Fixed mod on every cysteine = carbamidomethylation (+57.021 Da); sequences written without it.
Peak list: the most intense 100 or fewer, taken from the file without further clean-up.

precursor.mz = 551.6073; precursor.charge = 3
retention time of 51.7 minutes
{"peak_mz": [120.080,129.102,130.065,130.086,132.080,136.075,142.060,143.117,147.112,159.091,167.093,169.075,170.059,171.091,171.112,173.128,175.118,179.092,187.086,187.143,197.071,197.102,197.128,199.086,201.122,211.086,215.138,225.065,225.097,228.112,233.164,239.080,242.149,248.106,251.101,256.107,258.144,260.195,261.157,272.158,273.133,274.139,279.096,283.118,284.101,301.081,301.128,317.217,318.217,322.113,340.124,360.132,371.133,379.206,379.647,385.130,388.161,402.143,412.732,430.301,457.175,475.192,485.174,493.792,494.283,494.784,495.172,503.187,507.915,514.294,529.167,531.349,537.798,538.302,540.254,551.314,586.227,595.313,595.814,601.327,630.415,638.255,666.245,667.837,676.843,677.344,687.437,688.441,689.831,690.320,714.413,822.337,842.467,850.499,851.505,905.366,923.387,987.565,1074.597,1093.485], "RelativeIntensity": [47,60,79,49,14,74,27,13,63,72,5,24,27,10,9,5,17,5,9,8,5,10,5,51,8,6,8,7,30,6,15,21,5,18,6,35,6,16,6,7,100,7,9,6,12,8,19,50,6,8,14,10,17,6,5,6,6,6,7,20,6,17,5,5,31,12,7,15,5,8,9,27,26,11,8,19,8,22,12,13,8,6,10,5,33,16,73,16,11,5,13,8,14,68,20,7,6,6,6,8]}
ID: NWYDSHYGVTIGLK, 0.99
Modified residues: none; Calculated mass: 1651.7995 Da; Precursor error: +0.4 ppm; Matched intensity: 62%; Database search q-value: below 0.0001; Protein's organism: Phaeodactylum tricornutum
What each peak is:
| m/z | ion |
|---|---|
| 129.102 | y1-H2O |
| 130.086 | y1-NH3 |
| 136.075 | imm. Y |
| 143.117 | int IG-CO |
| 147.112 | y1 |
| 159.091 | imm. W |
| 171.112 | int IG |
| 173.128 | int VT-CO |
| 187.143 | int TI-CO |
| 197.102 | int SH-CO |
| 197.128 | int TI-H2O |
| 201.122 | int VT |
| 215.138 | int TI |
| 225.097 | int SH |
| 251.101 | int YD-CO |
| 258.144 | int GVT |
| 260.195 | y2 |
| 272.158 | int TIG |
| 273.133 | a2 |
| 274.139 | a2 isotope |
| 279.096 | int YD |
| 283.118 | b2-H2O |
| 284.101 | b2-NH3 |
| 301.128 | b2 |
| 317.217 | y3 |
| 318.217 | y3 isotope |
| 322.113 | int DSH-H2O |
| 340.124 | int DSH |
| 388.161 | int SHY |
| 430.301 | y4 |
| 494.283 | y9++ |
| 494.784 | y9++ isotope |
| 503.187 | int YDSH |
| 531.349 | y5 |
| 537.798 | y10++ |
| 538.302 | y10++ isotope |
| 595.313 | y11++ |
| 595.814 | y11++ isotope |
| 630.415 | y6 |
| 638.255 | a5 |
| 666.245 | b5 |
| 667.837 | y12-H2O++ |
| 676.843 | y12++ |
| 677.344 | y12++ isotope |
| 687.437 | y7 |
| 688.441 | y7 isotope |
| 850.499 | y8 |
| 851.505 | y8 isotope |
| 987.565 | y9 |
| 1074.597 | y10 |
Probably co-isolated: FLQLSPLER, charge 2, m/z 551.82; its peaks: y1 175.118, b2 261.157, y4 514.294, y5 601.327, y6 714.413, y7 842.467

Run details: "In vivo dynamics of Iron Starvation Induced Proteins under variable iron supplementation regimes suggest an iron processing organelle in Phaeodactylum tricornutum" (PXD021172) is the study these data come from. The sample was sourced from Phaeodactylum tricornutum. The peptides result from digestion with trypsin. Spectrometer: Q Exactive Plus.